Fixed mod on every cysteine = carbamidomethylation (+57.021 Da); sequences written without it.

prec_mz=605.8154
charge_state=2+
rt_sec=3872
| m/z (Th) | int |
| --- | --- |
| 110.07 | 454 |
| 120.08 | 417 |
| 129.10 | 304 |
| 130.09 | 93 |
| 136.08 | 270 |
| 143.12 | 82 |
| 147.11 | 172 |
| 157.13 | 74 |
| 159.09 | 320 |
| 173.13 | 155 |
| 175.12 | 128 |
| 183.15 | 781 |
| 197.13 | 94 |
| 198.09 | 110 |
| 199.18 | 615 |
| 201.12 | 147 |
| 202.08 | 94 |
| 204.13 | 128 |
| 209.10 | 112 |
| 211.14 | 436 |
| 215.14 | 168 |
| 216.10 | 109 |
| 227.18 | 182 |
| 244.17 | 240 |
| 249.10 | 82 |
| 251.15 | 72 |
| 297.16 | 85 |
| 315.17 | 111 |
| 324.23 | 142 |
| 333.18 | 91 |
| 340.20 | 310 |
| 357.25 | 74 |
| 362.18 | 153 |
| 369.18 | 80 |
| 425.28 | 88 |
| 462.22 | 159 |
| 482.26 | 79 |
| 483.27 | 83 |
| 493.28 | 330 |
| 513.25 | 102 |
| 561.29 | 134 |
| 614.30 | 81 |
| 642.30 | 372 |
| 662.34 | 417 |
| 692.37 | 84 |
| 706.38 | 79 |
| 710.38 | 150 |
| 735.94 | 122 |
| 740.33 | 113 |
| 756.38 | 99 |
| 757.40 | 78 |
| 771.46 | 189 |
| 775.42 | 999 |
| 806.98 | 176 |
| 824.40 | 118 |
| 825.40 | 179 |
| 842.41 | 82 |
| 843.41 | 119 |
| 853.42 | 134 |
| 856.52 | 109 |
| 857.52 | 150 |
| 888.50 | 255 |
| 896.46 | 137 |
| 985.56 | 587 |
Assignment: QSVWEQIHAL
Estimated confidence: 75%
Lower-ranked matches: none close
Neutral mass: 1209.616 Da
Fragment matches: {"110.07": "H immonium", "159.09": "W immonium", "198.09": "b2-H2O", "216.10": "b2", "297.16": "b3-H2O", "315.17": "b3", "340.20": "y3", "692.37": "y6-H2O", "710.38": "y6", "740.33": "b6-H2O", "853.42": "b7-H2O", "896.46": "y7"}

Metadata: The proteins were cleaved with trypsin. How were the spectra acquired? On Orbitrap Exploris 480, using HCD.